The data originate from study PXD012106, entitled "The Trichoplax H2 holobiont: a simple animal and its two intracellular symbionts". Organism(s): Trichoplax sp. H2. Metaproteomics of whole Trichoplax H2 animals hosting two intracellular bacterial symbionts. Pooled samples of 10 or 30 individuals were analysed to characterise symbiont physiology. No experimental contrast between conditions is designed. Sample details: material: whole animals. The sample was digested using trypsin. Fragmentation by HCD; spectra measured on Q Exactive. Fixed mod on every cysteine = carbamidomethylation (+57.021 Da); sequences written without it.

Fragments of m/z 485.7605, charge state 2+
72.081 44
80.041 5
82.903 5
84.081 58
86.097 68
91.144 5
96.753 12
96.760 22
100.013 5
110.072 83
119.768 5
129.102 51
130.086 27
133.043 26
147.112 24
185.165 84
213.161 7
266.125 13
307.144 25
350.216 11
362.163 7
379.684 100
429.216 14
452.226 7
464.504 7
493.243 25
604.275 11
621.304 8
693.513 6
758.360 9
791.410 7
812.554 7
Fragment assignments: immonium V (72.081) | immonium K-NH3 (84.081) | immonium L/I (86.097) | immonium H (110.072) | y(1)-H2O (129.102) | y(1)-NH3 (130.086) | immonium C(cam) (133.043) | y(1) (147.112) | a(2) (185.165) | b(2) (213.161) | internal HQ (266.125) | y(2) (307.144) | b(3) (350.216) | y(6)(2+) (379.684) | y(7)(2+) (429.216) | internal VHQS (452.226) | y(4) (493.243) | y(5)-NH3 (604.275) | y(5) (621.304) | y(6) (758.360)
Ranked matches: {"LVHQSVCK": "99%"}
Mods: only the fixed ones
Calculated monoisotopic mass: 969.5066 Da
Error: -0.1 ppm
Intensity explained: 88%
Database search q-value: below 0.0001
Neutral mass: 969.506 Da